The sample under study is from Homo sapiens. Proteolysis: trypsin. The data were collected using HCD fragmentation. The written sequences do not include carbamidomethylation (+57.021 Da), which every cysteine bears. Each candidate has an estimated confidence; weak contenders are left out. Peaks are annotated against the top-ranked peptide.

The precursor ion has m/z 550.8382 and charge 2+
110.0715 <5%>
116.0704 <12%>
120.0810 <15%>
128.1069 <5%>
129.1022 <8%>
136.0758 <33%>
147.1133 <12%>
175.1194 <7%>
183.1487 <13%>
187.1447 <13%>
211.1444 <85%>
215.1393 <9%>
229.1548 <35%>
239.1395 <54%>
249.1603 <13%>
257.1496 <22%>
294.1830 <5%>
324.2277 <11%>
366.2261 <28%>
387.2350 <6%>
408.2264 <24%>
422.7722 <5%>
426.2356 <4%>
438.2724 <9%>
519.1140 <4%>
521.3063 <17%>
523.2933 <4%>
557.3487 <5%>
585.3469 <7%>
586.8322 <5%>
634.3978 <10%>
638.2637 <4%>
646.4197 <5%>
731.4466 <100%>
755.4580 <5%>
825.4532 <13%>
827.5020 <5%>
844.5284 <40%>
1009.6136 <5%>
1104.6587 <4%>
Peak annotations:
ion	m/z
a1	116.0704
immonium F	120.0810
y1-H2O	129.1022
y1	147.1133
internal-LP-CO	183.1487
internal-LP	211.1444
a2	229.1548
b2-H2O	239.1395
b2	257.1496
y2	294.1830
internal-ILP	324.2277
y6^2	366.2261
y3	408.2264
y7^2	422.7722
internal-PLIN	438.2724
y4	521.3063
y5	634.3978
y6	731.4466
y7-NH3	827.5020
y7	844.5284
Assignment: (+42.01)-TILPLINFK, probability 99%
PTMs: acetylation on the N-terminus
Theoretical neutral mass: 1099.6641 Da
Error: -2.1 ppm
Matched intensity: 76%
Cleavages seen: 7 of 8
Taxon: Homo sapiens
Precursor neutral mass: 1099.662 Da
Order not fixed by the main ion series: T1-I2